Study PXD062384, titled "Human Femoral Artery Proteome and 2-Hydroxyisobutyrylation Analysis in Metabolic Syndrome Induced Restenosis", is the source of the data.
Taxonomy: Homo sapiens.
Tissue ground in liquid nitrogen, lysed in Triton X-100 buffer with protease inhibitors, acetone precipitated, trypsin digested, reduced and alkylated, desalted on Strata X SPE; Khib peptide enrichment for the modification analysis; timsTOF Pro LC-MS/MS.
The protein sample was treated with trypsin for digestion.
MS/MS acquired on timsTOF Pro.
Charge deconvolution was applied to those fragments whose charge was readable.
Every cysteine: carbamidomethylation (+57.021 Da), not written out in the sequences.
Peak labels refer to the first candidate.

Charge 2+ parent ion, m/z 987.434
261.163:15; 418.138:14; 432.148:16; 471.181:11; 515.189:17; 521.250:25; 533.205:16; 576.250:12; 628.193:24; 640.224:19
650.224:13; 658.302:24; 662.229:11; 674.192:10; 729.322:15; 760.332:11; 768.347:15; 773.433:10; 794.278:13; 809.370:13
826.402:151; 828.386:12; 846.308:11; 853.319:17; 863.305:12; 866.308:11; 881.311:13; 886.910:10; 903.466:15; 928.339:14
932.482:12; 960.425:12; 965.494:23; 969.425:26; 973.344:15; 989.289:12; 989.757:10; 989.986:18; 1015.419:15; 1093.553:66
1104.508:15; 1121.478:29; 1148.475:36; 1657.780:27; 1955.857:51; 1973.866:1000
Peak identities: 521.250 (y4), 658.302 (y5), 826.402 (y7), 1093.553 (y10), 533.205 (b5), 794.278 (b7), 881.311 (b8), 1148.475 (b11), 809.370 (y7-NH3), 515.189 (b5-H2O), 863.305 (b8-H2O), 853.319 (a8), 1973.866 (parent)
Ranked matches:
- MADSQCTSPGIPAHMQSR [probable, 90%]
Molecular formula: C78H128N26O28S3
Backbone bonds with an ion: 6 of 17
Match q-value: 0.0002
Protein: Uveal autoantigen with coiled-coil domains and ankyrin repeats (UACA, Q9BZF9)
Location: 403-420
Protein's organism: Homo sapiens
Precursor neutral mass: 1972.853 Da
Termini: one end was not made by the enzyme
Residues the ladder does not order: M1-Q5, C6-T7, P9-I11, P12-A13, M15-R18